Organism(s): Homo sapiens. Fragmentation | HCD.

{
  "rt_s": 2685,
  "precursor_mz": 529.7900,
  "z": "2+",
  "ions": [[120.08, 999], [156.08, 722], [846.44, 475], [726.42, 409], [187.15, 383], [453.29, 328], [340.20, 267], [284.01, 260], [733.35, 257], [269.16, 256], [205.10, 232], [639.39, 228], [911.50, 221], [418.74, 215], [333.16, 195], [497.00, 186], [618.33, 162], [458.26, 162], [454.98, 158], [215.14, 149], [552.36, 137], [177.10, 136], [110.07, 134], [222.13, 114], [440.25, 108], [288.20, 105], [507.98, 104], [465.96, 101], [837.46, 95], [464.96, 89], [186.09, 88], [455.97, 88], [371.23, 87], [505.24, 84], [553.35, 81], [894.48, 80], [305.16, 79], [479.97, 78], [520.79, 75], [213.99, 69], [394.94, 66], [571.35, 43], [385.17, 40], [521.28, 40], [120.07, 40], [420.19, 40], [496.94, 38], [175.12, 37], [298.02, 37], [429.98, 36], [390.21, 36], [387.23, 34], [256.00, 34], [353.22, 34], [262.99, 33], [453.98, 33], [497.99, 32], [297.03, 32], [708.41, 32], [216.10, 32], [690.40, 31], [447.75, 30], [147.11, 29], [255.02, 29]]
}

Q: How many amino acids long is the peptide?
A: The peptide is 10 residues long.

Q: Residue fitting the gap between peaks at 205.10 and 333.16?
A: The match is glutamine (Q): gap 128.06, residue mass 128.06.

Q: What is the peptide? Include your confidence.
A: FGQSSVLAIH
Confidence: 99%
Also possible: none close

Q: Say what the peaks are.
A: 110.07 -> imm. H, 120.08 -> imm. F, 156.08 -> y(1), 177.10 -> a(2), 186.09 -> GQ internal, 205.10 -> b(2), 216.10 -> QS internal, 269.16 -> y(2), 305.16 -> a(3), 333.16 -> b(3), 340.20 -> y(3), 371.23 -> SVLA internal, 387.23 -> SSVL internal, 418.74 -> y(8)-H2O++, 420.19 -> b(4), 453.29 -> y(4), 520.79 -> prec-H2O++, 521.28 -> prec-NH3++, 552.36 -> y(5), 639.39 -> y(6), 708.41 -> y(7)-H2O, 726.42 -> y(7), 837.46 -> y(8)-NH3, 894.48 -> y(9)-NH3, 911.50 -> y(9)

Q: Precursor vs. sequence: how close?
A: From the calculated m/z, 529.7851, an error of +9.3 ppm follows.

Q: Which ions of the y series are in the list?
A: y1, y2, y3, y4, y5, y6, y7 and y9.